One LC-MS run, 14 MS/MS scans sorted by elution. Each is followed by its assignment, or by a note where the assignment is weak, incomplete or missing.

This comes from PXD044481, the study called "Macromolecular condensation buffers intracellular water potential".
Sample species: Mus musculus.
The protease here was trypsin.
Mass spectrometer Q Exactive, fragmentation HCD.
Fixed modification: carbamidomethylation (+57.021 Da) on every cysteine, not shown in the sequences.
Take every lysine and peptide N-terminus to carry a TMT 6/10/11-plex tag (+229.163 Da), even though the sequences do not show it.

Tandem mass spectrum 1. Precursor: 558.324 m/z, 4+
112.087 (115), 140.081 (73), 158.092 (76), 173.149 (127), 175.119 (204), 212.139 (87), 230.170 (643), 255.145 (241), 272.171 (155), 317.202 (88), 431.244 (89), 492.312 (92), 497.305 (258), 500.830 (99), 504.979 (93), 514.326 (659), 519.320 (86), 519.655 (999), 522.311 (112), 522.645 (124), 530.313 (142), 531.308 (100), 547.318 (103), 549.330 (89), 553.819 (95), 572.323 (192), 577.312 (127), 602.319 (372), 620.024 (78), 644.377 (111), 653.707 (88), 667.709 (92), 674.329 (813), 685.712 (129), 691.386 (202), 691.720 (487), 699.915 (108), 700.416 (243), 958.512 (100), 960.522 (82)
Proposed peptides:
- SNQN[Deamidated]GKDLKPSTPR 0.95
PTMs: deamidation on N4
Backbone bonds with an ion: 7 of 13
Species: Mus musculus
Ion assignments:
imm. R-17	112.087
y1-17	158.092
y1	175.119
whole tag	230.170
y2-17	255.145
y2	272.171
b1	317.202
b2	431.244
y7(2+)	514.326
y10(3+)	519.655
int(N[Deamidated]GK)	530.313
a3	531.308
prec-18(4+)	553.819
b7(2+)	602.319
b11(3+)	620.024
b12(3+)	653.707
b4	674.329

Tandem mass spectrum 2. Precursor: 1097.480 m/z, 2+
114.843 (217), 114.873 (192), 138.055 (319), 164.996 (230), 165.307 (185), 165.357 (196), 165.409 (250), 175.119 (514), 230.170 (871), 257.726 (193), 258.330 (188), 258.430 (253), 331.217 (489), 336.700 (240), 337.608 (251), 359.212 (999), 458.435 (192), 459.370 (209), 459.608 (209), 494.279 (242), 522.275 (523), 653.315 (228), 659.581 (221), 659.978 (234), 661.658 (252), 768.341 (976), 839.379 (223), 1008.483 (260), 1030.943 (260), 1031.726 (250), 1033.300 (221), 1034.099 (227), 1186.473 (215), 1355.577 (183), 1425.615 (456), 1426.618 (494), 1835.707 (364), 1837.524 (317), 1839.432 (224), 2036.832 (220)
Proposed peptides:
- EYMDACGEASGQSFQQR with an M+1 precursor 0.90
PTMs: only the fixed ones
Backbone bonds with an ion: 7 of 16
Species: Mus musculus
Ion assignments:
y1	175.119
whole tag	230.170
a1	331.217
b1	359.212
a2	494.279
b2	522.275
b3	653.315
b4	768.341
b5	839.379
y9	1008.483
y13	1425.615
y13 M+1	1426.618

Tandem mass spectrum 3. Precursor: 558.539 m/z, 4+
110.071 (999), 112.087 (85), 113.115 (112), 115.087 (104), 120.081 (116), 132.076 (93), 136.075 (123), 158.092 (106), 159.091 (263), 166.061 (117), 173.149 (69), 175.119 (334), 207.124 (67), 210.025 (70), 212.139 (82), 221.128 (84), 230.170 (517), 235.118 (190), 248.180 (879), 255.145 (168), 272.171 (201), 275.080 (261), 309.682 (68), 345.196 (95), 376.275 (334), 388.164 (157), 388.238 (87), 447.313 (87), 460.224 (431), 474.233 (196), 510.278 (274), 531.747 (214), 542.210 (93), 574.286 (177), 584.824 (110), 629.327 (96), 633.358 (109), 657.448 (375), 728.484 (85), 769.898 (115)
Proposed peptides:
- MREWDDWKDTHPR with an M+1 precursor 0.75
- something unlisted 0.25
Ion assignments:
imm. H	110.071
imm. R-17	112.087
y1-17	158.092
imm. W	159.091
y1	175.119
whole tag	230.170
y2-17	255.145
y2	272.171
b5(2+)	474.233
y4	510.278
b6(2+)	531.747
b9(3+)	574.286
y7(2+)	584.824
b3-17	629.327

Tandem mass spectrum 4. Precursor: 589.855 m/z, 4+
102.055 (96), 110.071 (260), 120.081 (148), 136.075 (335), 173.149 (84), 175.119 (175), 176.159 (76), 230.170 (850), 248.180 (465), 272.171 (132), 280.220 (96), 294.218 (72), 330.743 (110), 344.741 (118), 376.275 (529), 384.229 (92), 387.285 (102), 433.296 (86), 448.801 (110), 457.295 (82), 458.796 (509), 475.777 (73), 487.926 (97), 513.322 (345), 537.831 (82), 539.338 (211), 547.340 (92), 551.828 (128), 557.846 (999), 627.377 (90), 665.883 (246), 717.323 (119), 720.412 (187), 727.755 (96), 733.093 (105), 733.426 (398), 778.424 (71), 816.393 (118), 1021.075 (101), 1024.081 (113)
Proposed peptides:
- KTLDGELDEKYK with an M+1 precursor 0.99
PTMs: only the fixed ones
Backbone bonds with an ion: 8 of 11
Species: Mus musculus
Ion assignments:
imm. E	102.055
imm. Y	136.075
whole tag	230.170
b1(2+)	294.218
b2(2+)	344.741
y1	376.275
y3(2+)	448.801
b4(2+)	458.796
y4(2+)	513.322
y2	539.338
b6(2+)	551.828
y6(2+)	627.377
b8(2+)	665.883
y8(2+)	720.412

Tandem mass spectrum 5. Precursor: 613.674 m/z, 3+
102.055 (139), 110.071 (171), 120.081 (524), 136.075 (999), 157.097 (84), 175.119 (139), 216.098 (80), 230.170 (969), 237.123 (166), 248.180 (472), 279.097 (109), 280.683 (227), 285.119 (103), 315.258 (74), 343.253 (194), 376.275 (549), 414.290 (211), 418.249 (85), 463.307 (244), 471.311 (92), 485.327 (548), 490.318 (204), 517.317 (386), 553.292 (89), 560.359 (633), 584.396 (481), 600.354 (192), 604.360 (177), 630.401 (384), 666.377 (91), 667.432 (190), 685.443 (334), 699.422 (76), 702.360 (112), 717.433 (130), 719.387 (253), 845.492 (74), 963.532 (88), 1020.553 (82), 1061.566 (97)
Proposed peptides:
- TSVISQSEFAPSK 0.90
PTMs: only the fixed ones
Backbone bonds with an ion: 9 of 12
Species: Mus musculus
Ion assignments:
imm. E	102.055
imm. F	120.081
whole tag	230.170
y3(2+)	280.683
y1	376.275
b2	418.249
y2	463.307
b3	517.317
y8-17(2+)	553.292
y3	560.359
b4	630.401
b5-18	699.422
b5	717.433
b6	845.492
b8	1061.566

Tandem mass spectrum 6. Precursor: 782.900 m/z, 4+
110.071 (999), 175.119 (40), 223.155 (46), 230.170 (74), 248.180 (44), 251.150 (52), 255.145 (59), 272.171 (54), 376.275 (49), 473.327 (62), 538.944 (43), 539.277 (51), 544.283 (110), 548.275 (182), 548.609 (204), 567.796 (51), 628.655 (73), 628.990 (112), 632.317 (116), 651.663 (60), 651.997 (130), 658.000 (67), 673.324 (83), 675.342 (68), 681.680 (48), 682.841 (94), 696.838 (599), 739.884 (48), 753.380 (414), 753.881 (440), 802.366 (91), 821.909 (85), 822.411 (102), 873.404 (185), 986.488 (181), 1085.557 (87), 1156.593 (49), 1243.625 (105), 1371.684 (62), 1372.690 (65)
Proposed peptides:
- KECEEEEIHIQSAVLAEEGQSPR with an M+2 precursor 0.99
PTMs: only the fixed ones
Backbone bonds with an ion: 16 of 22
Species: Mus musculus
Ion assignments:
imm. H	110.071
y1	175.119
int(IH-28)	223.155
whole tag	230.170
int(IH)	251.150
y2-17	255.145
y2	272.171
y5	544.283
b9(3+)	548.275
b9(3+) M+1	548.609
b5(2+)	567.796
b11(3+)	628.655
b11(3+) M+1	628.990
b6(2+)	632.317
y6	673.324
b7(2+)	696.838
b8(2+)	753.380
b8(2+) M+1	753.881
y7	802.366
b9(2+)	821.909
b9(2+) M+1	822.411
y8	873.404
y9	986.488
y10	1085.557
y11	1156.593
y12	1243.625
y13	1371.684
y13 M+1	1372.690

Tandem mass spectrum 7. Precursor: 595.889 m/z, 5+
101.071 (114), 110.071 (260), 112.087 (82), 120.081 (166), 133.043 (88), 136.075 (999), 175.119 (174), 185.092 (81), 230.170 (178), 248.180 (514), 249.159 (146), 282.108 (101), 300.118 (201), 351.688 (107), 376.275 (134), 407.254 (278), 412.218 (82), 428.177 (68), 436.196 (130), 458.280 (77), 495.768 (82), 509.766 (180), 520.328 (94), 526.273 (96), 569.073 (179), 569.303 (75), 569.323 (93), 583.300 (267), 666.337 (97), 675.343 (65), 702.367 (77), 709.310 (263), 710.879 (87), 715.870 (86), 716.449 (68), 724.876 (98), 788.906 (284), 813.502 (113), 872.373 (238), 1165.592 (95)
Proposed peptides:
- HQGSELHFPSVQPSDAGVYICTCR with an M+1 precursor 0.90
PTMs: only the fixed ones
Backbone bonds with an ion: 9 of 23
Species: Mus musculus
Ion assignments:
imm. Q	101.071
imm. H	110.071
imm. R-17	112.087
imm. F	120.081
imm. C(cam)	133.043
imm. Y	136.075
y1	175.119
int(PS)	185.092
whole tag	230.170
int(PSD-18)	282.108
int(PSD)	300.118
int(PSVQ)	412.218
y6-17(2+)	428.177
y3	436.196
b7(2+)	509.766
b12(3+)	526.273
b8(2+)	583.300
b10-18(2+)	666.337
b10(2+)	675.343
y5	709.310
b11-18(2+)	715.870
b11(2+)	724.876
b12(2+)	788.906
y6	872.373
b8	1165.592

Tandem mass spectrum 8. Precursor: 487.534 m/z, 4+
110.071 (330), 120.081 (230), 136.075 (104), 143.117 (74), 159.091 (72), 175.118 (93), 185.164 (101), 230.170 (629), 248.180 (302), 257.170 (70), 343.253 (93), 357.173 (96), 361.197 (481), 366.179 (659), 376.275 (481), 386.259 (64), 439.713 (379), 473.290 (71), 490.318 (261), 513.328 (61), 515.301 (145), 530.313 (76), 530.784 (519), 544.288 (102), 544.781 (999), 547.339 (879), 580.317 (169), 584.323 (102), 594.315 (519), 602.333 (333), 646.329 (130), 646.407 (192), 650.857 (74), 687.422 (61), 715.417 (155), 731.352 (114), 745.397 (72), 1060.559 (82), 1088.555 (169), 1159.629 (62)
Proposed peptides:
- DRDDFPIVLVGNK with an M+1 precursor 0.99
PTMs: only the fixed ones
Backbone bonds with an ion: 8 of 12
Species: Mus musculus
Ion assignments:
imm. F	120.081
whole tag	230.170
b4-18(2+)	357.173
b4(2+)	366.179
y1	376.275
b5(2+)	439.713
y2-17	473.290
y2	490.318
y3-17	530.313
b7(2+)	544.781
y3	547.339
b8(2+)	594.315
y4	646.407
b9(2+)	650.857
b4	731.352
a7	1060.559
b7	1088.555

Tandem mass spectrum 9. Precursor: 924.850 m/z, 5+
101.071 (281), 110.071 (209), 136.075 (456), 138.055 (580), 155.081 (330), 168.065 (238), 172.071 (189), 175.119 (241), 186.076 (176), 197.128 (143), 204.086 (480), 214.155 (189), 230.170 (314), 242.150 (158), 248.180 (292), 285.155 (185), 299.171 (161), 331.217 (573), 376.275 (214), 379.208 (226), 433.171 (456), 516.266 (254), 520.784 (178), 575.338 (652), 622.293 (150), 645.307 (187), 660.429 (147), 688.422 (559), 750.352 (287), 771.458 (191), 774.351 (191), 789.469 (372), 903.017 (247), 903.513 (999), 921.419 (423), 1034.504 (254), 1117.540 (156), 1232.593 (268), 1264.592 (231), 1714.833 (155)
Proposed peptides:
- TPFITNP[Oxidation]GYDTENGIQLPGTTHQQPSVGQQMIFEEHGFR with an M+3 precursor 0.30
- TPFITNPGYDTENGIQLP[Oxidation]GTTHQQPSVGQQMIFEEHGFR with an M+3 precursor 0.25
- TPFITNPGYDTEN[Deamidated]GIQLPGTTHQQPSVGQQM[Oxidation]IFEEHGFR with an M+2 precursor 0.15
- something unlisted 0.30
Ion assignments, assuming the first:
imm. Q	101.071
imm. H	110.071
imm. Y	136.075
int(PG)	155.081
int(NG)	172.071
y1	175.119
int(IQ-28)	214.155
whole tag	230.170
int(IQ)	242.150
int(NGI)	285.155
int(GIQ)	299.171
b1	331.217
y3	379.208
y4	516.266
b3	575.338
int(PGTTHQ)	622.293
y5	645.307
a4	660.429
b4	688.422
b5-18	771.458
y6	774.351
b5	789.469
b6	903.513
y7	921.419
y8	1034.504

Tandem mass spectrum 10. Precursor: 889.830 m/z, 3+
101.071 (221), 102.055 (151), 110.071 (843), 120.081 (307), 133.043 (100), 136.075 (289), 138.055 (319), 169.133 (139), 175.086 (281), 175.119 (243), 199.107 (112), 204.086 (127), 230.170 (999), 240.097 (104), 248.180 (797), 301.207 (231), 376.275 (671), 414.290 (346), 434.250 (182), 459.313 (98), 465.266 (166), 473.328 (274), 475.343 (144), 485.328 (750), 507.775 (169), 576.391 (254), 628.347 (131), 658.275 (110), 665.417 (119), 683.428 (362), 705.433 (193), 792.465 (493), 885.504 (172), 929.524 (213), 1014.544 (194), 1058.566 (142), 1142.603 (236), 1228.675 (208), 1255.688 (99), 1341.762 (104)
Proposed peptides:
- ALAPTW[Oxidation]EQLALGLEHSETVK 0.90
PTMs: oxidation on W6
Backbone bonds with an ion: 17 of 19
Species: Mus musculus
Ion assignments:
imm. Q	101.071
imm. E	102.055
imm. H	110.071
int(PT)	199.107
whole tag	230.170
b1	301.207
y1	376.275
b2	414.290
y6(2+)	465.266
y2	475.343
b3	485.328
y3	576.391
b5-18	665.417
b5	683.428
y4	705.433
y5	792.465
b6	885.504
y6	929.524
b7	1014.544
y7	1058.566
b8	1142.603
y9	1228.675
b9	1255.688
y10	1341.762

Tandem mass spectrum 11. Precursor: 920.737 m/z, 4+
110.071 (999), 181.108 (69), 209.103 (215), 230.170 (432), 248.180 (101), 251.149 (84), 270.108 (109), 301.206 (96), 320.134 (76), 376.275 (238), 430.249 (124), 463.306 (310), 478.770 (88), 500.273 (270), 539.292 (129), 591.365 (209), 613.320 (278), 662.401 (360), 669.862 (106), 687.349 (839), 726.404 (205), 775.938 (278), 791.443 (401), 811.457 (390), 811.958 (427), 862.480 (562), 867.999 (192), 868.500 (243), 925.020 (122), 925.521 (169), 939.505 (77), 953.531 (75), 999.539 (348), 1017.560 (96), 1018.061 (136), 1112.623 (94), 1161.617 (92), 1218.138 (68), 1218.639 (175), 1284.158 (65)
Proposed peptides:
- AEAADLRPGDIIVAINGQSAENMLHAEAQSK with an M+2 precursor 0.75
- AEAADLRPGDIIVAINGQSAEN[Deamidated]MLHAEAQSK with an M+1 precursor 0.15
- AEAADLRPGDIIVAINGQ[Deamidated]SAENMLHAEAQSK with an M+1 precursor 0.05
Species: Mus musculus
Ion assignments, assuming the first:
imm. H	110.071
int(HA-28)	181.108
int(HA)	209.103
whole tag	230.170
int(LH)	251.149
int(PGD)	270.108
b1	301.206
y1	376.275
b2	430.249
y2	463.306
b7(2+)	478.770
y7(2+)	500.273
y3	591.365
b10(2+)	613.320
y4	662.401
b11(2+)	669.862
b5	687.349
b12(2+)	726.404
b13(2+)	775.938
y5	791.443
b14(2+)	811.457
b14(2+) M+1	811.958
y6	862.480
b15(2+)	867.999
b15(2+) M+1	868.500
b16(2+)	925.020
b16(2+) M+1	925.521
b17(2+)	953.531
y7	999.539
b18(2+)	1017.560
b18(2+) M+1	1018.061
y8	1112.623
b22(2+)	1218.138
y21-17(2+)	1218.639

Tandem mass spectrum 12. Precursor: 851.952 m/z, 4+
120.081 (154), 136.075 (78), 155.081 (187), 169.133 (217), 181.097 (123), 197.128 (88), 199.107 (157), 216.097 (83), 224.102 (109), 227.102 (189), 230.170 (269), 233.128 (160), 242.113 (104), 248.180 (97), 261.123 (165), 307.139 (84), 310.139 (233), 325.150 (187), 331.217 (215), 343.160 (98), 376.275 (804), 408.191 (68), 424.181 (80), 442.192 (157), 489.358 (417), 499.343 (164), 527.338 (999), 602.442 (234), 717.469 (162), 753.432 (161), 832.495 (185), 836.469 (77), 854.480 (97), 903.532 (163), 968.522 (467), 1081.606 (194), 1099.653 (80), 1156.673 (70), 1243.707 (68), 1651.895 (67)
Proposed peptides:
- TPVPETNIPGSTPTMPYFSGPVADDLIK with an M+2 precursor 0.99
PTMs: only the fixed ones
Backbone bonds with an ion: 15 of 27
Species: Mus musculus
Ion assignments:
imm. F	120.081
imm. Y	136.075
int(PG)	155.081
int(PV-28)	169.133
int(TP-18)	181.097
int(PV)	197.128
int(TP)	199.107
int(TN)	216.097
int(PGS-18)	224.102
int(PE)	227.102
whole tag	230.170
int(PY-28)	233.128
int(PGS)	242.113
int(PY)	261.123
b1	331.217
int(PGST)	343.160
y1	376.275
int(PYF)	408.191
int(PETN)	442.192
y2	489.358
a3	499.343
b3	527.338
y3	602.442
y4	717.469
b5	753.432
y5	832.495
b6-18	836.469
b6	854.480
y6	903.532
b7	968.522
b8	1081.606
y8	1099.653
y9	1156.673
y10	1243.707

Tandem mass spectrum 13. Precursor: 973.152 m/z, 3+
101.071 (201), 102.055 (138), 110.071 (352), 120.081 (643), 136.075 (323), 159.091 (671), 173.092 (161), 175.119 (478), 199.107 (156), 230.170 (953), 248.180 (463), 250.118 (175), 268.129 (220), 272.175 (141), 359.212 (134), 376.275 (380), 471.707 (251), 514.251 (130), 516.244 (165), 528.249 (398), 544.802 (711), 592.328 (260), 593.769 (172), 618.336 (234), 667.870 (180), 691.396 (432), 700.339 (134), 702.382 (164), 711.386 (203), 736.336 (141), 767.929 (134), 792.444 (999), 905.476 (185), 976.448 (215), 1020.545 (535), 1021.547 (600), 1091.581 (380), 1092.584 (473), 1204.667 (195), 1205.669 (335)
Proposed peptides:
- EEQKDFVSLYQDFENFYTR with an M+1 precursor 0.90
PTMs: only the fixed ones
Backbone bonds with an ion: 9 of 18
Ion assignments:
imm. Q	101.071
imm. E	102.055
imm. F	120.081
imm. Y	136.075
y1	175.119
whole tag	230.170
b1	359.212
b5(2+)	544.802
b6(2+)	618.336
b7(2+)	667.870
y5	700.339
b8-18(2+)	702.382
b8(2+)	711.386
b9(2+)	767.929
y7	976.448

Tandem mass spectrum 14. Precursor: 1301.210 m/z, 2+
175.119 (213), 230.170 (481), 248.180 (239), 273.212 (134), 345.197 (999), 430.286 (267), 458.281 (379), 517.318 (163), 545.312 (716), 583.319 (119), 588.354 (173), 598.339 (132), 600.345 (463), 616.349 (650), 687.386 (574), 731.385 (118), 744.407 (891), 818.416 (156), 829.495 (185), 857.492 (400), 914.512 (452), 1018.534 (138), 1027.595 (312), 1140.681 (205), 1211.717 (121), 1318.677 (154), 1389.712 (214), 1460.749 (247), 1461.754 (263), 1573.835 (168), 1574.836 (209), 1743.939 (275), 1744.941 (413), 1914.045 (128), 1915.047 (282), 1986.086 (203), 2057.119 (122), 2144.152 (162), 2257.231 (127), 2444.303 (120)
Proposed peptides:
- DLSAAGIGLLAAATQSLSMPASLGR with an M+1 precursor 0.90
PTMs: only the fixed ones
Backbone bonds with an ion: 17 of 24
Ion assignments:
y1	175.119
whole tag	230.170
b1	345.197
a2	430.286
b2	458.281
a3	517.318
b3	545.312
y6-17	583.319
a4	588.354
b4-18	598.339
y6	600.345
b4	616.349
b5	687.386
y7	731.385
b6	744.407
y8	818.416
a7	829.495
b7	857.492
b8	914.512
y10	1018.534
b9	1027.595
b10	1140.681
b11	1211.717
y13	1318.677
y14	1389.712
y15	1460.749
y15 M+1	1461.754
y16	1573.835
y16 M+1	1574.836
y18	1743.939
y18 M+1	1744.941
y20	1914.045
y20 M+1	1915.047